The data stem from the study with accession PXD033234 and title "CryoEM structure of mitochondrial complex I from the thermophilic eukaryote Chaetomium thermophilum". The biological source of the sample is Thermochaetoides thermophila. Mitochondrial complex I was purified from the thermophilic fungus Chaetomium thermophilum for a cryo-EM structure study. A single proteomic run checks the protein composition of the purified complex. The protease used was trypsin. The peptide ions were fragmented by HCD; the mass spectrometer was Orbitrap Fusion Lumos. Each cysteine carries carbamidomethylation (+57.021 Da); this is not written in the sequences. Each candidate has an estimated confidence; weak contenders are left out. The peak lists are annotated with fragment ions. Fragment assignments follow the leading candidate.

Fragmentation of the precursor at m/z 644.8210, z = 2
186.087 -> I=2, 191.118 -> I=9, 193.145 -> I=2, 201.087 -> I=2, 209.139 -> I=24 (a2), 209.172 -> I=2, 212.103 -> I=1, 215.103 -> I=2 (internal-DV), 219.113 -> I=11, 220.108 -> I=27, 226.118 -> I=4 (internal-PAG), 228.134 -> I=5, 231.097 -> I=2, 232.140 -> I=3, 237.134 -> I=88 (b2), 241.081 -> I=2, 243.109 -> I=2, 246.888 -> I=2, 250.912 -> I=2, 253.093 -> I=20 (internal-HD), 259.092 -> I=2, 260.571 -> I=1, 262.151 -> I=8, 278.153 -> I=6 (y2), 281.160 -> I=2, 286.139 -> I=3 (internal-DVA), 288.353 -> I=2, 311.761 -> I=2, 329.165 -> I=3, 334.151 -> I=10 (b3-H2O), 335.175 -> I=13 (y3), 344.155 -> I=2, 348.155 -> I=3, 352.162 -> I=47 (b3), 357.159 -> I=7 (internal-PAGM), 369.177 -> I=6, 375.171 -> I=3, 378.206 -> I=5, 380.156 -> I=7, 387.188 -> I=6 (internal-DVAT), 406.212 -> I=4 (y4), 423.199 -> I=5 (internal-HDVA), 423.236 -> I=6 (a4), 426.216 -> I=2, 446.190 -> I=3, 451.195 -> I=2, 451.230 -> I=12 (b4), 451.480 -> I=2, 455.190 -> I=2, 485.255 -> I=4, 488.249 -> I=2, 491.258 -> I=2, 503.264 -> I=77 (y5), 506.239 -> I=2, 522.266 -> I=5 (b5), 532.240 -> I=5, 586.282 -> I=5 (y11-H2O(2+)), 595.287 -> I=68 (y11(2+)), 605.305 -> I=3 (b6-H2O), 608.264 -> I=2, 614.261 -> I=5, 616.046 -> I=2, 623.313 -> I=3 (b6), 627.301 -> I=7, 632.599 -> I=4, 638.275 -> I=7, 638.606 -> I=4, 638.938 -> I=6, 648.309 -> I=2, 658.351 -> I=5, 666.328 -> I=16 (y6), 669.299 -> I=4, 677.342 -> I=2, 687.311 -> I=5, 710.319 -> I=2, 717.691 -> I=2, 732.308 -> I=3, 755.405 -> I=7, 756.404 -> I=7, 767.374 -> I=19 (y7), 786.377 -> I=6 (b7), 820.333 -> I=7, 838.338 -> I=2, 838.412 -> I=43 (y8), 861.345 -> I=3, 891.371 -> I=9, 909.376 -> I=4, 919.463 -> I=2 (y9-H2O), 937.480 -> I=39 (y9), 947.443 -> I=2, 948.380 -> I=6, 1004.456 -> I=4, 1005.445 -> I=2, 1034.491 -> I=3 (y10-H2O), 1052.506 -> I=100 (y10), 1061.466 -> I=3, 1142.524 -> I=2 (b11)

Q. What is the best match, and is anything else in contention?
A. VHDVATYPAGMK, probability 0.99

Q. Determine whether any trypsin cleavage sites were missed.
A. Missed cleavages: none.

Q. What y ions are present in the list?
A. y2, y3, y4, y5, y6, y7, y8, y9, y10 and y11.